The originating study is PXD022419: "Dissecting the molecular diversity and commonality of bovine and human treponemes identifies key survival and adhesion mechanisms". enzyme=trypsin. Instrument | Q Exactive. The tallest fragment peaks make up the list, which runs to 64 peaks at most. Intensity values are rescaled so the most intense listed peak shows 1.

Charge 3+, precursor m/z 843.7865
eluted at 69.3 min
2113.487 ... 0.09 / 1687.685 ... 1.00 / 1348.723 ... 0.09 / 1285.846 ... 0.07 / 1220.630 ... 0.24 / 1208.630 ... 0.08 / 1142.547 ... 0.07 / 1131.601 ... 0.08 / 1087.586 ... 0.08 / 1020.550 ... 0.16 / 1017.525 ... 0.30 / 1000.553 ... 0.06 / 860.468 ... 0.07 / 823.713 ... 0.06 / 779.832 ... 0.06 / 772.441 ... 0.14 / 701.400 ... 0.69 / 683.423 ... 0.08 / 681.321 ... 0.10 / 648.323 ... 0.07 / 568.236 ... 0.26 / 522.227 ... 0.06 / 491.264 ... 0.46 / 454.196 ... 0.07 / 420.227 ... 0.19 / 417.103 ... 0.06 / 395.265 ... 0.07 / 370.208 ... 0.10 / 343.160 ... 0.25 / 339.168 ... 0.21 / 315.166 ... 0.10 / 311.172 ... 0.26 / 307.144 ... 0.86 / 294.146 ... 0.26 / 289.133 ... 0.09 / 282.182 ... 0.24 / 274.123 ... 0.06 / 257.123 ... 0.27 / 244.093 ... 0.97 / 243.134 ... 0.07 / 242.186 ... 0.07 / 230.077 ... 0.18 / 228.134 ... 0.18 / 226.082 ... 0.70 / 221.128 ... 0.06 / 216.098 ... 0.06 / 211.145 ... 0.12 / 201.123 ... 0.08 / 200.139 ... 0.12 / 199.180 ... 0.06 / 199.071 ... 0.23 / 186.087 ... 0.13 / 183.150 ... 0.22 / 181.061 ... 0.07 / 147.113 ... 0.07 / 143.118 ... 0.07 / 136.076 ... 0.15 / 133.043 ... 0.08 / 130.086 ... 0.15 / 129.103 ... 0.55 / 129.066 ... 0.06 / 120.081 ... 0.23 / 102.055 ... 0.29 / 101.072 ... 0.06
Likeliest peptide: ENIDGGLIGGAALKAETFAPIALC(+57.02)K (good, 90%)
Mods: carbamidomethylation on C24
Share of listed intensity explained: 70%
Bond coverage: 10 of 24
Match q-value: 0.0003
Protein match: Triosephosphate isomerase (tpiA, A0A0B7GU76)
Observed mass: 2528.338 Da
Marked peaks: 101.072 = int(GA-28), 102.055 = a1, 120.081 = Imm-F, 129.066 = int(GA), 129.103 = y1-18, 130.086 = y1-17, 133.043 = Imm-C(cam), 147.113 = y1, 183.150 = int(PI-28), 186.087 = int(GGA), 200.139 = int(KA), 211.145 = int(PI), 216.098 = a2, 226.082 = b2-18, 228.134 = int(NI), 230.077 = int(DGG), 242.186 = int(LK), 244.093 = b2, 257.123 = int(GGAA), 274.123 = int(LC(+57.02)), 282.182 = int(API), 289.133 = y2-18, 307.144 = y2, 339.168 = b3-18, 343.160 = int(NID), 395.265 = int(PIAL), 420.227 = y3, 454.196 = b4-18, 491.264 = y4, 568.236 = b6-18, 681.321 = b7-18, 701.400 = y6, 772.441 = y7, 1020.550 = y9, 1131.601 = y10-18, 1220.630 = y11, 1348.723 = y12